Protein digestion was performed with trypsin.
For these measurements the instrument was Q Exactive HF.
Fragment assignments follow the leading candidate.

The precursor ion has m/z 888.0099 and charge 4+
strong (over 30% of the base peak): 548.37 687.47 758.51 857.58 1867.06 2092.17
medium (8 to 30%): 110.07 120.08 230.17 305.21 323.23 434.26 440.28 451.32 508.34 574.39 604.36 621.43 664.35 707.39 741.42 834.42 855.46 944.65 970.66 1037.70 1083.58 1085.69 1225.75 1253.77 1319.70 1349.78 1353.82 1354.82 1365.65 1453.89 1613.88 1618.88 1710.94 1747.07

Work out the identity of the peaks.
451.32 y(1)
548.37 y(2)
1037.70 y(4)
1253.77 y(6)
1354.82 y(7)
1453.89 y(8)
1867.06 y(12)
2092.17 y(15)
574.39 b(3)
687.47 b(4)
758.51 b(5)
857.58 b(6)
970.66 b(7)
1085.69 b(8)
1225.75 b(10)-H2O
305.21 tag ion

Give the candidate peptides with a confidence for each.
{"[+304.2071]-GVLIAVLDTGVDPGAPGMQVTTDGK[+304.2071]PK[+304.2071]": 0.99}